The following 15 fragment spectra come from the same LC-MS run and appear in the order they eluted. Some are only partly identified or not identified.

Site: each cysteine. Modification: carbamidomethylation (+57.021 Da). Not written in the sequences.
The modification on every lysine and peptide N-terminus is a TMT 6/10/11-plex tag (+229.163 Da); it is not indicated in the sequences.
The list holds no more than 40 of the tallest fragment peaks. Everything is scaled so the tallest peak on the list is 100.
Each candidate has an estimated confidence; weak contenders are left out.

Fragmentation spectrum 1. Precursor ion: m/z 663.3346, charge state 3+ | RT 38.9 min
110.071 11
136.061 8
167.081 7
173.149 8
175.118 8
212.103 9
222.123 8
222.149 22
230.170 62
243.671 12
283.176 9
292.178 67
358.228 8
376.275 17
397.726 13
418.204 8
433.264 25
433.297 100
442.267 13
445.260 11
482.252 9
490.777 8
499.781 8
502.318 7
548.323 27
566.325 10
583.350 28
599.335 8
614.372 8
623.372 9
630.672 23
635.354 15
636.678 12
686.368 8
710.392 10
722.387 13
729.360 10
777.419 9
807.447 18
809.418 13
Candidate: GRAS[+79.9663]PGGVSTSSSDGK [0.99]
Chemical formula: C72[13C]8H137N22[15N]2O32P | Monoisotopic mass: 1986.9777 Da | Backbone bonds with an ion: 8 of 15
Fragment matches: {"y2": 433.297, "b4-H3PO4(2+)": 292.178, "cleaved tag": 230.170, "b4-H3PO4": 583.350, "y3": 548.323, "p-H3PO4(3+)": 630.672, "b2(2+)": 222.149, "y1": 376.275, "y4": 635.354, "y5": 722.387, "b7-H3PO4(2+)": 397.726, "y6": 809.418, "b14-H3PO4(2+)": 729.360, "int(PGG)": 212.103, "b9-H3PO4(2+)": 490.777, "b6(2+)": 418.204}

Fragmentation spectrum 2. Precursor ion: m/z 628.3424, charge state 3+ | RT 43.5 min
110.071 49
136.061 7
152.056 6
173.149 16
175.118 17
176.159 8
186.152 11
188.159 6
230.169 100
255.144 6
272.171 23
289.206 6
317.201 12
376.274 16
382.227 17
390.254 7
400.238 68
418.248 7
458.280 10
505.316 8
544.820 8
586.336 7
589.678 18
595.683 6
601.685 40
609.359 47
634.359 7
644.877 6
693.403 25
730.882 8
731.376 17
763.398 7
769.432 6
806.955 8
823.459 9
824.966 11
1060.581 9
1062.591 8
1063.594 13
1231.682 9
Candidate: ST[+79.9663]PAPKEEEK [0.98]
Chemical formula: C71[13C]12H139N15[15N]3O28P | Monoisotopic mass: 1882.0057 Da | Backbone bonds with an ion: 8 of 9
Fragment matches: {"cleaved tag": 230.169, "b2-H3PO4": 400.238, "y6(2+)": 609.359, "y8(2+)": 693.403, "y1": 376.274, "b1": 317.201, "y2": 505.316, "y4": 763.398, "y3": 634.359, "a1": 289.206, "p-H3PO4(3+)": 595.683, "y7(2+)": 644.877}

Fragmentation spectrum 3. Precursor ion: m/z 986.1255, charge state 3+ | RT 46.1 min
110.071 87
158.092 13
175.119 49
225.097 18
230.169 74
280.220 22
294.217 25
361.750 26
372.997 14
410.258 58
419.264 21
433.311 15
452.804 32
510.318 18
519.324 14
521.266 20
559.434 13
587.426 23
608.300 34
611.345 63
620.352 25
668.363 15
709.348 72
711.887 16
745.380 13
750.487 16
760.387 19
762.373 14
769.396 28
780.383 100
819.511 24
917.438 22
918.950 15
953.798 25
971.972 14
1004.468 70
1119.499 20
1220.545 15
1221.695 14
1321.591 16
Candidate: KYS[+79.9663]ISSDNSDTTDSHATSTSASR [0.50]; alternatively KYSIS[+79.9663]SDNSDTTDSHATSTSASR [0.25]; alternatively KYSISS[+79.9663]DNSDTTDSHATSTSASR [0.20]
Fragment matches (best match): {"y8": 780.383, "imm H": 110.071, "cleaved tag": 230.169, "y7": 709.348, "y10": 1004.468, "b7-H3PO4(2+)": 611.345, "b3-H3PO4(2+)": 410.258, "y1": 175.119, "y6": 608.300, "b10-H3PO4(2+)": 769.396, "b1(2+)": 294.217, "b3-H3PO4": 819.511, "b1": 587.426, "y9": 917.438, "y5": 521.266, "y11": 1119.499, "b5-H3PO4(2+)": 510.318, "int(SH)": 225.097, "y13": 1321.591, "b9-H3PO4(2+)": 711.887, "b2": 750.487, "y12": 1220.545, "b8-H3PO4(2+)": 668.363, "b7-H3PO4": 1221.695, "y8-H2O": 762.373, "y1-NH3": 158.092, "a1": 559.434}

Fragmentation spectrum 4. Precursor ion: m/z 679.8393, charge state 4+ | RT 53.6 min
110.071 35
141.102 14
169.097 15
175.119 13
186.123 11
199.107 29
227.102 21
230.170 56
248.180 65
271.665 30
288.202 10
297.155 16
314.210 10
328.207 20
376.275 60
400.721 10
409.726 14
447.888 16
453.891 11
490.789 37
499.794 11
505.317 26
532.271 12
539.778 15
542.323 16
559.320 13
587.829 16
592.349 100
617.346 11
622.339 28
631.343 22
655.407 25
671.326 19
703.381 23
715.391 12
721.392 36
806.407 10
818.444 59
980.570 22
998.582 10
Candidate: RSS[+79.9663]LPLDHGSPAQENPESEK [0.65]; alternatively RS[+79.9663]SLPLDHGSPAQENPESEK [0.35]
Fragment matches (best match): {"y3": 592.349, "y1": 376.275, "y5": 818.444, "cleaved tag": 230.170, "b7-H3PO4(2+)": 490.789, "y4": 721.392, "imm H": 110.071, "b3-H3PO4(2+)": 271.665, "int(PE-CO)": 199.107, "y2": 505.317, "b4-H3PO4": 655.407, "y4-H2O": 703.381, "b10-H3PO4(2+)": 631.343, "b7-H3PO4": 980.570, "int(PE)": 227.102, "b4-H3PO4(2+)": 328.207, "b10-H2O(2+)": 671.326, "b9-H3PO4(2+)": 587.829, "int(PAQ)": 297.155, "b3-H3PO4": 542.323, "b7(2+)": 539.778, "int(PA)": 169.097, "y5(2+)": 409.726, "int(PA-CO)": 141.102, "b8-H3PO4(2+)": 559.320, "b12-H3PO4(2+)": 715.391, "b10(3+)": 453.891, "y5-H2O(2+)": 400.721}

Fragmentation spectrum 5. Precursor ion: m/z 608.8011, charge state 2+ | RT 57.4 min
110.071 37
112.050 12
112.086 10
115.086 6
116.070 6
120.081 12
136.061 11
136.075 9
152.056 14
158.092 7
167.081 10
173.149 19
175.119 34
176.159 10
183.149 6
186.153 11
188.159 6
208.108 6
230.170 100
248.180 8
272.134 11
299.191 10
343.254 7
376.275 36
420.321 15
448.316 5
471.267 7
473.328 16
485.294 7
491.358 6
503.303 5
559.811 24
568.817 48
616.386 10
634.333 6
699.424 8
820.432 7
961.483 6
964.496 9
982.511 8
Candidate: S[+79.9663]SVLTMNR [0.95]
Chemical formula: C44[13C]4H87N13[15N]O18PS | Monoisotopic mass: 1215.5886 Da | Backbone bonds with an ion: 3 of 7
Fragment matches: {"cleaved tag": 230.170, "y1": 175.119, "p-H3PO4(2+)": 559.811, "y2-NH3": 272.134, "imm R-NH3": 112.086, "b5-H3PO4": 699.424, "y1-NH3": 158.092, "b3-H3PO4": 485.294, "y7": 820.432, "y5": 634.333}

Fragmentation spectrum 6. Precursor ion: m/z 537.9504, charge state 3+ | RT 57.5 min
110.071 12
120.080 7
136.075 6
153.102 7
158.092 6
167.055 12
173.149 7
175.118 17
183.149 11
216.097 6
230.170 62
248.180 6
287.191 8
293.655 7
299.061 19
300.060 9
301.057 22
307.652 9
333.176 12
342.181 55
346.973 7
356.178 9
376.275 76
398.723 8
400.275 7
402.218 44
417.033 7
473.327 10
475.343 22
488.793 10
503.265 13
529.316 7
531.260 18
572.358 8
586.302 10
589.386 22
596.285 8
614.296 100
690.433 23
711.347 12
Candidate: GDET[+79.9663]PLTNVK [0.99]
Chemical formula: C61[13C]8H117N14[15N]2O25P | Monoisotopic mass: 1610.8322 Da | Backbone bonds with an ion: 7 of 9
Fragment matches: {"b4-H3PO4": 614.296, "y1": 376.275, "cleaved tag": 230.170, "b2": 402.218, "y4": 690.433, "y3": 589.386, "y2": 475.343, "b3": 531.260, "a3": 503.265, "b5-H3PO4": 711.347, "y3-NH3": 572.358, "b1": 287.191, "int(TN)": 216.097}

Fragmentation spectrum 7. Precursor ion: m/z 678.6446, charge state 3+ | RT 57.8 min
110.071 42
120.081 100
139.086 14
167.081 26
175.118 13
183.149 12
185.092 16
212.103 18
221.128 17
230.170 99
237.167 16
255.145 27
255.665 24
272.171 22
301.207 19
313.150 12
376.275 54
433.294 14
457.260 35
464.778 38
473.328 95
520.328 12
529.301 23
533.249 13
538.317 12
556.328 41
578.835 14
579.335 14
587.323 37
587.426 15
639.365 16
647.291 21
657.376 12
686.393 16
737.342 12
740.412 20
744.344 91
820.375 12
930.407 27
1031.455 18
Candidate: ASS[+79.9663]VTTFTGEPNTCPR [0.60]; alternatively AS[+79.9663]SVTTFTGEPNTCPR [0.35]
Fragment matches (best match): {"imm F": 120.081, "cleaved tag": 230.170, "y6": 744.344, "b4-H3PO4": 556.328, "b3-H3PO4": 457.260, "y2-NH3": 255.145, "y8": 930.407, "y2": 272.171, "y5": 647.291, "b1": 301.207, "y9": 1031.455, "y4": 533.249, "y1": 175.118, "int(PNT)": 313.150, "b5-H3PO4": 657.376, "b5-H2O": 737.342}

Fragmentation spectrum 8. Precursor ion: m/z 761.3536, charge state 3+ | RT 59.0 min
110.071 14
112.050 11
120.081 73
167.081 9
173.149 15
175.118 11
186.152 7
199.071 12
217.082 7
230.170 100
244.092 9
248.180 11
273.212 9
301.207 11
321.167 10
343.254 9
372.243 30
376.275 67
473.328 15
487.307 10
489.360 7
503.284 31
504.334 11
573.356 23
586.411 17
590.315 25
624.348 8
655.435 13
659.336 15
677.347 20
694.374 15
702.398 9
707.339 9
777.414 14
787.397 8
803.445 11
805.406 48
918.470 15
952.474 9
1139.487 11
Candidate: AAMSSQFANEDTES[+79.9663]QK [0.95]
Chemical formula: C86[13C]8H151N22[15N]2O37PS | Monoisotopic mass: 2281.0339 Da | Backbone bonds with an ion: 9 of 15
Fragment matches: {"cleaved tag": 230.170, "imm F": 120.081, "y1": 376.275, "b6": 805.406, "b3": 503.284, "b2": 372.243, "b4": 590.315, "y3-H3PO4": 573.356, "b5": 677.347, "y6-H3PO4": 918.470, "b5-H2O": 659.336, "a6": 777.414, "int(DT-H2O)": 199.071, "y5-H3PO4": 803.445, "y2": 504.334, "b1": 301.207, "y2-NH3": 487.307, "y4-H3PO4": 702.398, "int(NE)": 244.092, "a1": 273.212, "b7": 952.474, "b6-H2O": 787.397, "int(DT)": 217.082}

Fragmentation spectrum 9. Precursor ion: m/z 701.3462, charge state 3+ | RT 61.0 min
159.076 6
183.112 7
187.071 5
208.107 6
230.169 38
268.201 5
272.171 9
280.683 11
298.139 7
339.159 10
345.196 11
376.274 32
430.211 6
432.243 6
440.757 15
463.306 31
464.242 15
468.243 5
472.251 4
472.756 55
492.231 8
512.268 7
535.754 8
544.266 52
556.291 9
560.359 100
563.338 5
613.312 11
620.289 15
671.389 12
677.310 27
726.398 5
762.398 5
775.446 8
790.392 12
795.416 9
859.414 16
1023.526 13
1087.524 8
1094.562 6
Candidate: DM[+15.9949]QGLS[+79.9663]LDAASQPSK [0.99]
Chemical formula: C79[13C]8H147N20[15N]2O33PS | Monoisotopic mass: 2101.0168 Da | Backbone bonds with an ion: 9 of 14
Fragment matches: {"y3": 560.359, "cleaved tag": 230.169, "y1": 376.274, "y2": 463.306, "b4": 677.310, "b6-H3PO4": 859.414, "b3": 620.289, "y4-NH3": 671.389, "b5": 790.392, "y3(2+)": 280.683, "b4-CH4SO": 613.312, "b1": 345.196, "y3-NH3(2+)": 272.171, "b3-CH4SO": 556.291, "b8-H3PO4": 1087.524, "b2": 492.231, "y5": 775.446, "int(AS)": 159.076, "a5": 762.398, "b5-CH4SO": 726.398, "int(DA)": 187.071}

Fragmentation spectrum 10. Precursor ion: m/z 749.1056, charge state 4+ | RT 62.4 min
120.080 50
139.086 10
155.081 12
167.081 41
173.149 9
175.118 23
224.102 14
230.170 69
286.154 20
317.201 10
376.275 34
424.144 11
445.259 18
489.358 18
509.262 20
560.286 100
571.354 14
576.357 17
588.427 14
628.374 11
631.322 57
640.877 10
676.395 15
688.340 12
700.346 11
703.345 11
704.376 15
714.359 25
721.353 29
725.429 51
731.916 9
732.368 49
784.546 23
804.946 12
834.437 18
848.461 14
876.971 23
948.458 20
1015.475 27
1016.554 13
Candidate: SQDATFS[+79.9663]PGSEQAEKS[+79.9663]PGPIVSR [0.98]
Chemical formula: C116[13C]8H201N31[15N]2O48P2 | Monoisotopic mass: 2992.3986 Da | Backbone bonds with an ion: 9 of 22
Fragment matches: {"b3": 560.286, "cleaved tag": 230.170, "b4": 631.322, "y7": 725.429, "imm F": 120.080, "b5": 732.368, "b5-H2O": 714.359, "y1": 175.118, "y15-H3PO4(2+)": 876.971, "b7-H3PO4": 948.458, "b2": 445.259, "y9-H3PO4(2+)": 576.357, "y11-H3PO4(2+)": 676.395, "a5": 704.376, "y5": 571.354, "y14-H3PO4(2+)": 848.461, "int(PG)": 155.081, "y13-H3PO4(2+)": 804.946, "y6": 628.374, "y10-H3PO4(2+)": 640.877, "b1": 317.201}

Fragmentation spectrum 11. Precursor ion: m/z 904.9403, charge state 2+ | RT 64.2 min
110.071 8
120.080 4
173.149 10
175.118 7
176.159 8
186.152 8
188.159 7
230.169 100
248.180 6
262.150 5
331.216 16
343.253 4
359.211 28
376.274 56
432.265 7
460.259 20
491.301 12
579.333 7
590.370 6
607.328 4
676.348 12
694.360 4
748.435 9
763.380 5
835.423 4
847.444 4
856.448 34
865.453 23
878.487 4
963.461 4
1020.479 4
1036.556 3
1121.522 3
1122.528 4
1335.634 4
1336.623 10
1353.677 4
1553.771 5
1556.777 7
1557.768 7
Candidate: ETFSS[+79.9663]AEGTVDK [0.95]
Chemical formula: C69[13C]8H124N15[15N]2O30P | Monoisotopic mass: 1807.8647 Da | Backbone bonds with an ion: 8 of 11
Fragment matches: {"cleaved tag": 230.169, "y1": 376.274, "b1": 359.211, "b2": 460.259, "a1": 331.216, "b4-H2O": 676.348, "y2": 491.301, "y5": 748.435, "a2": 432.265, "a3": 579.333, "y3": 590.370, "b5-H3PO4": 763.380, "b8-H3PO4": 1020.479, "imm F": 120.080, "b3": 607.328, "b11-H3PO4": 1335.634, "b9-H3PO4+i": 1122.528, "b7-H3PO4": 963.461, "b4": 694.360, "b9-H3PO4": 1121.522}

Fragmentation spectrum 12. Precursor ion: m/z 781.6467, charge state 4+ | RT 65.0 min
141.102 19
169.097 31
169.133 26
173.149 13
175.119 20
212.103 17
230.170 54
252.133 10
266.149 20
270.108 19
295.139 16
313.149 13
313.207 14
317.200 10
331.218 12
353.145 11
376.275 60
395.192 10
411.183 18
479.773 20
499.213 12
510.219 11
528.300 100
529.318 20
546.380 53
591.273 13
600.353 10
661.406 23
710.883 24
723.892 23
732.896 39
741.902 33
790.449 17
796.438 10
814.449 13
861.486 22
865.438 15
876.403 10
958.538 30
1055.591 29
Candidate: T[+79.9663]PTPSTPGDTQPNTPAPVPPAEDGIK [0.20]; alternatively TPTPST[+79.9663]PGDTQPNTPAPVPPAEDGIK [0.20]; alternatively TPTPSTPGDTQPNT[+79.9663]PAPVPPAEDGIK [0.15]; alternatively TPTPS[+79.9663]TPGDTQPNTPAPVPPAEDGIK [0.15]
Fragment matches (best match): {"y8(2+)": 528.300, "y1": 376.275, "cleaved tag": 230.170, "y3": 546.380, "int(PA)": 169.097, "y7": 958.538, "y8": 1055.591, "y4": 661.406, "y6": 861.486, "y7(2+)": 479.773, "int(PAP)": 266.149, "int(PA-CO)": 141.102, "int(PGD)": 270.108, "b1": 411.183, "y5": 790.449, "int(PN)": 212.103, "int(PNT-H2O)": 295.139, "b3-H2O": 591.273, "int(PNT)": 313.149, "int(PGDTQ)": 499.213, "int(PPAED)": 510.219, "b6-H2O": 876.403, "int(PPAE)": 395.192, "b6-H3PO4": 796.438}

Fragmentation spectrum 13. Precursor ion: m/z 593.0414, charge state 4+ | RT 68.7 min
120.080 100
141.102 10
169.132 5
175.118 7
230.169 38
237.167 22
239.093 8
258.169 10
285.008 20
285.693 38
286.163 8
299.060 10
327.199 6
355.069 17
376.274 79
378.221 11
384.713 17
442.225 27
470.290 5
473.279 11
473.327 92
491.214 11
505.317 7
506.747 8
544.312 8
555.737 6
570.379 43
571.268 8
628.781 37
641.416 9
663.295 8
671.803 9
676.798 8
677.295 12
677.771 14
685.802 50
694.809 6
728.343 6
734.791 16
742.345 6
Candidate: RTPS[+79.9663]DDEEDNLFAPPK [0.75]; alternatively RT[+79.9663]PSDDEEDNLFAPPK [0.25]
Fragment matches (best match): {"imm F": 120.080, "y2": 473.327, "y1": 376.274, "b10-H3PO4(2+)": 685.802, "y3": 570.379, "cleaved tag": 230.169, "y3(2+)": 285.693, "b9-H3PO4(2+)": 628.781, "b6-H3PO4(2+)": 442.225, "y2(2+)": 237.167, "b5-H3PO4(2+)": 384.713, "b10(2+)": 734.791, "b9(2+)": 677.771, "b6(2+)": 491.214, "y4": 641.416, "b8-H3PO4(2+)": 571.268, "b7-H3PO4(2+)": 506.747, "b11-H3PO4(2+)": 742.345, "b7(2+)": 555.737, "b4-H3PO4(2+)": 327.199, "b2-NH3": 470.290}

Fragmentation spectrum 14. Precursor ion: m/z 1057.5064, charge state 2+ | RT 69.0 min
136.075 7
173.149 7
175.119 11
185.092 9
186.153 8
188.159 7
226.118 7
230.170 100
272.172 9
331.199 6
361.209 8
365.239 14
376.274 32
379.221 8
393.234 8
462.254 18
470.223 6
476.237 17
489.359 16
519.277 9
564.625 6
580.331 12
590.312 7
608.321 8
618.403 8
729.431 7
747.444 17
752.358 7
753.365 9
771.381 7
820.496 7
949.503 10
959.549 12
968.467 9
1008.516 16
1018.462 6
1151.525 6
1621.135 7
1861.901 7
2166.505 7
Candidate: YS[+79.9663]GAYGASVSDEELK [0.80]; alternatively YSGAYGAS[+79.9663]VSDEELK [0.15]
Fragment matches (best match): {"cleaved tag": 230.170, "y1": 376.274, "b2-H3PO4": 462.254, "y4": 747.444, "y2": 489.359, "p-H3PO4(2+)": 1008.516, "a1": 365.239, "y6": 949.503, "b8-H3PO4": 968.467, "b3-H3PO4": 519.277, "b1": 393.234, "y3": 618.403, "b4-H3PO4": 590.312, "imm Y": 136.075, "y4-H2O": 729.431}

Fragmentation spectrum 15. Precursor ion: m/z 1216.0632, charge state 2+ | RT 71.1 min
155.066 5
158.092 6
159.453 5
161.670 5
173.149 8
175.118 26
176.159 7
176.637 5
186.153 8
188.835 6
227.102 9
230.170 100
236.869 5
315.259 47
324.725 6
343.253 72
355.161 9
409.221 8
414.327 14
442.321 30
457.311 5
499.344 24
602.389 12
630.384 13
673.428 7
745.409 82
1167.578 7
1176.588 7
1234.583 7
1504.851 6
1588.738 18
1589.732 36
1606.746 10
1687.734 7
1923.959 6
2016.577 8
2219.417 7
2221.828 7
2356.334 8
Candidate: LVGMDPEQAS[+79.9663]VTNQNEYAR [0.55]; alternatively LVGMDPEQASVT[+79.9663]NQNEYAR [0.35]
Fragment matches (best match): {"cleaved tag": 230.170, "b5": 745.409, "b1": 343.253, "a1": 315.259, "b2": 442.321, "y1": 175.118, "b3": 499.344, "y14-H3PO4": 1588.738, "a2": 414.327, "b4": 630.384, "a4": 602.389, "int(PEQ)": 355.161, "int(PE)": 227.102, "y3": 409.221, "y11-H3PO4": 1234.583, "y1-NH3": 158.092}

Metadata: Organism(s): Homo sapiens. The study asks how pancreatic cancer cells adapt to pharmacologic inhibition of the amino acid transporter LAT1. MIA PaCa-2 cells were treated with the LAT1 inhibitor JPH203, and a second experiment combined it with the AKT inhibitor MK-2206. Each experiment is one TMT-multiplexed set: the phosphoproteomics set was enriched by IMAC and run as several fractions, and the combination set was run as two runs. The peptides come from proteins digested with trypsin. Mass spectrometer: Q Exactive.